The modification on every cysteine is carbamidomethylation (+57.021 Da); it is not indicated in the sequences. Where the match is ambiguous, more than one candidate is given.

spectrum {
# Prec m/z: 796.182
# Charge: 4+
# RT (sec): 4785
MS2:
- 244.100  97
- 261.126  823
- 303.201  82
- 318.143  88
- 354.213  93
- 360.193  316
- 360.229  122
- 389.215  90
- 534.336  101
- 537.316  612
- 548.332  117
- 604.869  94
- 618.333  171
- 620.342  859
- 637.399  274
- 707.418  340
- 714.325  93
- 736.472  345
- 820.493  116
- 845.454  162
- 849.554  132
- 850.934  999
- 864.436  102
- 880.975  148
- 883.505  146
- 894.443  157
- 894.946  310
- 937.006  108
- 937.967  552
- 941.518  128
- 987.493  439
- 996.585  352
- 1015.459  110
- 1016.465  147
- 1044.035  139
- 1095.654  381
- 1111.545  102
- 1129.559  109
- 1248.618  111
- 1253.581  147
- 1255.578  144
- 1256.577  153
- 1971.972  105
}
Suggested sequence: LM(ox)VPAGKGLIVIVSSPGGLQHMFNVPYGVGK (prob. 90%)
Formula: C146H237N37O38S2 | Protein: Dehydrogenase/reductase SDR family member 1 (Dhrs1, Q99L04) | Location: 137-167 | Taxon: Mus musculus | Stretches of unproven order: L1-M2, P4-L9, P16-Q20, M22-V25, P26-Y27, V29-K31
Peak annotations:
261.126,b_2
303.201,y_3
318.143,int PYG
354.213,int PAGK
360.193,b_3
360.229,y_4
548.332,b_11++
604.869,b_12++
620.342,y_6
850.934,y_16++
883.505,b_9
894.443,y_17++
894.946,y_17++ isotope
937.967,y_18++
941.518,b_27+++
987.493,y_19++
996.585,b_10
1044.035,y_20++
1095.654,b_11
1111.545,y_10
1248.618,y_11

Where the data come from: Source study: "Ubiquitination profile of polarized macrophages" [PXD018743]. The material is from Mus musculus. Experimental condition: material: macrophages; treatment: lipopolysaccharide; extract: K-ε-GG ubiquitin remnant peptide enrichment. Peptides were produced with trypsin as the protease. Spectra from Q Exactive, fragmentation method HCD.